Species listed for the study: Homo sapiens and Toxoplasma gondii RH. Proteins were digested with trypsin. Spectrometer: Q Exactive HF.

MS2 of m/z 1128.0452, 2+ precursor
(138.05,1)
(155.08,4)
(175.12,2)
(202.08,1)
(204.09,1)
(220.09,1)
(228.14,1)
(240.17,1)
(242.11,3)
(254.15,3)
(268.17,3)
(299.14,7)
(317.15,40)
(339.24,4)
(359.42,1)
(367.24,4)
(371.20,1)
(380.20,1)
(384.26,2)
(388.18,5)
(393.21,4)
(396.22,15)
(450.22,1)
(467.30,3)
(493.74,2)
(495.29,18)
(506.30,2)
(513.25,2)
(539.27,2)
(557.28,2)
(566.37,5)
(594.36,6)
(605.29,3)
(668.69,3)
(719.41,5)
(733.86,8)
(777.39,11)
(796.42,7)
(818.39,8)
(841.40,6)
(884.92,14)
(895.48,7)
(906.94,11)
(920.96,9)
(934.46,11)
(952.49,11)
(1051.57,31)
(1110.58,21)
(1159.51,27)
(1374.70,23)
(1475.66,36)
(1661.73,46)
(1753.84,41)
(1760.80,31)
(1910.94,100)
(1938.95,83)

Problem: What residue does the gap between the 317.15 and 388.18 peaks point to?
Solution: The spacing of 71.03 matches alanine (A), whose residue mass is 71.04.

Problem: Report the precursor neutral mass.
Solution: 2254.076 Da, calculated as (m/z − 1.00728) × 2.

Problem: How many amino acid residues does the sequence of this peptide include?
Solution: A total of 22 residues.

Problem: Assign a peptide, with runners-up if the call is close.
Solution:
  VPGLQVWDRPPEYTDGGAPGSG (very high, 99%)

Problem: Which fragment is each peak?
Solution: 155.08 [PG internal], 202.08 [y3-H2O], 220.09 [y3], 228.14 [QV internal], 242.11 [PGS internal], 254.15 [b3], 268.17 [PGL internal], 299.14 [y4-H2O], 317.15 [y4], 339.24 [a4], 367.24 [b4], 388.18 [y5], 396.22 [PGLQ internal], 467.30 [a5], 495.29 [b5], 566.37 [a6], 594.36 [b6], 895.48 [b8], 934.46 [b17^2+], 1051.57 [b9], 1374.70 [b12], 1475.66 [y15], 1661.73 [y16], 1753.84 [b15], 1760.80 [y17], 1910.94 [a18], 1938.95 [b18]

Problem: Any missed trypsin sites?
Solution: It has none.

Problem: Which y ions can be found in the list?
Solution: y3, y4, y5, y15, y16 and y17.

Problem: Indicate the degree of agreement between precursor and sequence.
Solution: Calculated m/z 1128.0400 implies an error of +4.6 ppm.

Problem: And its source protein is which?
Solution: Putative transmembrane protein (BN1205_060200, B9Q6H9, Toxoplasma gondii), residues 243 to 264.